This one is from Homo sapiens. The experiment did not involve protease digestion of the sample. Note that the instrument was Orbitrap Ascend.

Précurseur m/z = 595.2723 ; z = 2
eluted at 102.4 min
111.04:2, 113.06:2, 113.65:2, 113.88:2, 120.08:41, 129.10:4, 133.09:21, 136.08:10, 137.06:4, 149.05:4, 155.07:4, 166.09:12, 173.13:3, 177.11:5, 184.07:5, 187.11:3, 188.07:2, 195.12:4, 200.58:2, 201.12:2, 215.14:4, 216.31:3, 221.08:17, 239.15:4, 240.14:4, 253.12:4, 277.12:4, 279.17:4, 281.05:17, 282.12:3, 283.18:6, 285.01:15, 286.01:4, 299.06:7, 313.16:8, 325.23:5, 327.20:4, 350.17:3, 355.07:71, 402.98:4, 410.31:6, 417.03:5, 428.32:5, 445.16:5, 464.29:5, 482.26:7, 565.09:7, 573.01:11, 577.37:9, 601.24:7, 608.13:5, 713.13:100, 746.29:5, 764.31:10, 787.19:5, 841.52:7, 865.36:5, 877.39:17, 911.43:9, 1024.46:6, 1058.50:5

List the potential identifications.
QHSTM(+15.99)YLFF 0.95

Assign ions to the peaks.
- y1, 166.09
- y2, 313.16
- b5, 601.24
- b6, 764.31
- b7, 877.39
- b8, 1024.46
- b6-18, 746.29
- immonium F, 120.08
- immonium Y, 136.08